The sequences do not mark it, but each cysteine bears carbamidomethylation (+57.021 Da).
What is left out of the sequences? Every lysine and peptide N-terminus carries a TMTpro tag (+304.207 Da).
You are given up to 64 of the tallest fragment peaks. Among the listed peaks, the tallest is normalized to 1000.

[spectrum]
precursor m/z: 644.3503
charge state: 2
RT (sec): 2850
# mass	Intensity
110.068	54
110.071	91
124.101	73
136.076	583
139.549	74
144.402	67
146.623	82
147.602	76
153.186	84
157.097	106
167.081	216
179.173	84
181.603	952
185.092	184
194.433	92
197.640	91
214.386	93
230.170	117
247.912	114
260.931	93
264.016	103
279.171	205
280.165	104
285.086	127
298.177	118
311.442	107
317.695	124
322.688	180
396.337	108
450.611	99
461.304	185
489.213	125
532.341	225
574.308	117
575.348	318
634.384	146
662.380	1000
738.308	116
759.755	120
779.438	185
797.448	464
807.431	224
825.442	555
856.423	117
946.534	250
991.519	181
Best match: GVNSYPSLF (prob. 99%)
PTMs: only the fixed ones; Elemental formula: C54[13C]7H91N11[15N]2O17; Monoisotopic mass: 1286.6831 Da; Explained intensity: 46%; Cleavages seen: 5 of 8; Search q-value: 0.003; Organism: Mus musculus; Measured neutral mass: 1286.686 Da
Interpreted peaks:
mz,ion
662.38,b4
136.08,imm(Y)
825.44,b5
797.45,a5
575.35,b3
807.43,b5-H2O
279.17,y2
461.30,b2
991.52,b7-H2O
634.38,a4
298.18,internal-PSL
280.17,internal-PSL-H2O

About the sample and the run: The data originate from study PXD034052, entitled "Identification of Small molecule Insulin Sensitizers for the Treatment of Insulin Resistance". The sample was sourced from Mus musculus. Recorded for this sample: multiplex: pooled TMTpro-16plex channels of mixed experimental conditions. The protease here was trypsin. Fragment spectra were generated by HCD and measured on Orbitrap Eclipse.